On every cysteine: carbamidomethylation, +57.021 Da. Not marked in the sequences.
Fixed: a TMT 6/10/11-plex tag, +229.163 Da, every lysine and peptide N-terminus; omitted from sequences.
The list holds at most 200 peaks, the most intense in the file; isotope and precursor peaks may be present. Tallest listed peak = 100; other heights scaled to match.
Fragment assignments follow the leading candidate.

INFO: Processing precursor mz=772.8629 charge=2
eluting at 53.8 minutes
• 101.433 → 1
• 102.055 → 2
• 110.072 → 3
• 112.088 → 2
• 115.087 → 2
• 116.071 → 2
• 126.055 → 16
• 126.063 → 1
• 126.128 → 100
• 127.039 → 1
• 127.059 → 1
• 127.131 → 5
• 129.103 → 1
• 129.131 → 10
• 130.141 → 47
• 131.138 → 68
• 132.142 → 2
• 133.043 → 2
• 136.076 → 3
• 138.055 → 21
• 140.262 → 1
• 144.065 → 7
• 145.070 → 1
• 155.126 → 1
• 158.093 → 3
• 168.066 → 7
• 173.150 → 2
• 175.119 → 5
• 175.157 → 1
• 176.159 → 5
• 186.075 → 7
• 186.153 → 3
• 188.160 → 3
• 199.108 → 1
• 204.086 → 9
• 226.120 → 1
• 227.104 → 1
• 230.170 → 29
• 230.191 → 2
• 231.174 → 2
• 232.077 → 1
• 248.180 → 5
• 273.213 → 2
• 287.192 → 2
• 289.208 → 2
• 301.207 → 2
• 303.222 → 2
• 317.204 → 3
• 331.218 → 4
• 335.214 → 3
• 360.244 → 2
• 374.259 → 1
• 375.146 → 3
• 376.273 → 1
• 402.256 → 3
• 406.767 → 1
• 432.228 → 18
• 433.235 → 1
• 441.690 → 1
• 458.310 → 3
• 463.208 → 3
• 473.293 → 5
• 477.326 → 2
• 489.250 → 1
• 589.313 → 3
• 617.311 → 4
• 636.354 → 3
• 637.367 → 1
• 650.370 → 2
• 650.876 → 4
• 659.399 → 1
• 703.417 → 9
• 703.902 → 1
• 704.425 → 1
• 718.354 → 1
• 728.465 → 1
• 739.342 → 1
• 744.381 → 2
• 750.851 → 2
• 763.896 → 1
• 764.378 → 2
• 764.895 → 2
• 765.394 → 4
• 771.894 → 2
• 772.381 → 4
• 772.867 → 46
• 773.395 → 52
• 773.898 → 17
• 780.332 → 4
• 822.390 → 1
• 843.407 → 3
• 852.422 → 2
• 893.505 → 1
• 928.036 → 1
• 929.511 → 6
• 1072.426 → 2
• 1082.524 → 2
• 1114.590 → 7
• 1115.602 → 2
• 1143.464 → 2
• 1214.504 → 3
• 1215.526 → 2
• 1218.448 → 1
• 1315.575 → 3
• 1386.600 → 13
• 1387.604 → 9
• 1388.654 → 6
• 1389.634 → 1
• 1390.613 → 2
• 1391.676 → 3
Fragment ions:
175.119,y1 +R
463.208,y4 +ACG
780.332,y7 +STE
1072.426,y9 +YE
1143.464,y10 +A
1214.504,y11 +A
331.218,b1 +T
402.256,b2 +A
473.293,b3 +A
636.354,b4 +Y
765.394,b5 +E
852.422,b6 +S
1082.524,b8 +TE
158.093,y1-NH3
375.146,y3-NH3
303.222,a1
374.259,a2
772.867,precursor++
102.055,immonium E
112.088,immonium R-NH3
133.043,immonium C(cam)
136.076,immonium Y
230.170,whole tag
126.128,tag reporter
127.131,tag reporter
129.131,tag reporter
130.141,tag reporter
131.138,tag reporter
132.142,tag reporter 13C
231.174,whole tag 13C
Suggested sequence: TAAYESTEACGR
ID confidence: secure
Molecular formula: C60[13C]4H102N17[15N]O24S | Intensity explained: 53% | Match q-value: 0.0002 | From protein: Fc gamma binding protein (FCGBP, A0A3Q2I7S8) | Organism: Equus caballus | Precursor neutral mass: 1543.711 Da | Termini: one end was not made by the enzyme

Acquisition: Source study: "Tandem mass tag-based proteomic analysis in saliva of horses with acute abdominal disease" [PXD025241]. The sample comes from Equus caballus. Saliva collected by Salivette; acetone precipitation, DTT reduction, iodoacetamide alkylation, trypsin digestion, TMT 6-plex labelling with pooled internal standard; nano-LC (UltiMate 3000 RSLCnano) with Q Exactive Plus MS/MS. Conditions of this sample: material: saliva; mixed conditions: acute abdominal disease and healthy horses with pooled internal standard. Peptides were produced with trypsin as the protease. MS instrument: Q Exactive Plus.